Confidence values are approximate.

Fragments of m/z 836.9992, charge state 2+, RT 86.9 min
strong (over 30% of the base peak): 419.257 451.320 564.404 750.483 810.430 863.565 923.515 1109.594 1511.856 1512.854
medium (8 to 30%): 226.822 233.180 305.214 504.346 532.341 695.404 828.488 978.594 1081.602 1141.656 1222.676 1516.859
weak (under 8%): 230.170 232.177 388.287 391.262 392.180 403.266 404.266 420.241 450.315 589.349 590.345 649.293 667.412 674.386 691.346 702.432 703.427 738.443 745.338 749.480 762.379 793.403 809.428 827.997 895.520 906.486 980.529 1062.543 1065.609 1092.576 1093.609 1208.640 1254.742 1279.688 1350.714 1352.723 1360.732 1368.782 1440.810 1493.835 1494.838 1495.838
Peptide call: (+304.21)-NLYDIWLK(+304.21)
Match probability: 99%
Also possible: -
Bond coverage: 7 of 7 | Observed mass: 1671.984 Da
Fragment matches: 305.214 = cleaved tag, 391.262 = a1, 392.180 = internal-LYD, 419.257 = b1, 451.320 = y1, 504.346 = a2, 532.341 = b2, 564.404 = y2, 667.412 = a3, 695.404 = b3, 750.483 = y3, 793.403 = b4-NH3, 810.430 = b4, 827.997 = precursor-H2O 2+, 828.488 = precursor-NH3 2+, 863.565 = y4, 895.520 = a5, 906.486 = b5-NH3, 923.515 = b5, 978.594 = y5, 1081.602 = a6, 1092.576 = b6-NH3, 1109.594 = b6, 1141.656 = y6, 1222.676 = b7, 1254.742 = y7

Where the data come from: The peptides come from proteins digested with trypsin. Run on Orbitrap Fusion Lumos.